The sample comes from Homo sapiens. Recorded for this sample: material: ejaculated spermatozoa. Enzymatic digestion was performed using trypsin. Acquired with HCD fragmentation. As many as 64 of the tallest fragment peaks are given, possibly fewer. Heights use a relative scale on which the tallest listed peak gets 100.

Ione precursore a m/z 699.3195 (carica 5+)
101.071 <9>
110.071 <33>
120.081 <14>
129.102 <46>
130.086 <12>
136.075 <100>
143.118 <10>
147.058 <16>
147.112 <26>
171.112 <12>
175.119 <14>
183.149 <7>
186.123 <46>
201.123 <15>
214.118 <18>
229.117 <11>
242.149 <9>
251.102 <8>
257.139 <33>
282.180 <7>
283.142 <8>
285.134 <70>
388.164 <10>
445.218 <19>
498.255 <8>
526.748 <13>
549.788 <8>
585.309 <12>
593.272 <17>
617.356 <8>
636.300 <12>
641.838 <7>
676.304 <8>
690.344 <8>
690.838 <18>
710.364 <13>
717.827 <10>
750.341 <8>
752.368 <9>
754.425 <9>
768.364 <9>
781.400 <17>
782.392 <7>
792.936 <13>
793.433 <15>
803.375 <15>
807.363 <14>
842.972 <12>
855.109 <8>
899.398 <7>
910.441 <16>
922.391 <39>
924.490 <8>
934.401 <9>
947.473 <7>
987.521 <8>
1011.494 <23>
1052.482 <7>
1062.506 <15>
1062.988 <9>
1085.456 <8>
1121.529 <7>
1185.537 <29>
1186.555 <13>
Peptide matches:
#1 HFPEAGIHYPDSTTGDGKPLATDYN(+0.98)GNC(+57.02)SLEK (highly likely)
Mods: deamidation on N25 and carbamidomethylation on C28
Formula: C151H222N40O54S
Monoisotopic mass: 3491.5576 Da
Precursor error: +1.0 ppm
Matched intensity: 58%
Protein match: NADH dehydrogenase [ubiquinone] 1 alpha subcomplex subunit 10, mitochondrial (NDUFA10, O95299)
Organism: Homo sapiens
Fragment matches: 110.071 is imm. H, 120.081 is imm. F, 129.102 is y1-H2O, 130.086 is y1-NH3, 136.075 is imm. Y, 143.118 is internal GI-CO, 147.112 is y1, 171.112 is internal GI, 186.123 is internal GK, 201.123 is internal SL, 242.149 is internal AGI, 257.139 is a2, 282.180 is internal PLA, 285.134 is b2, 445.218 is b8^2+, 498.255 is internal PLATD, 526.748 is b9^2+, 636.300 is y5, 676.304 is b12^2+, 717.827 is b13-H2O^2+, 750.341 is y6, 752.368 is b7, 803.375 is b23^3+, 807.363 is y7, 922.391 is y8, 1052.482 is b9, 1085.456 is y9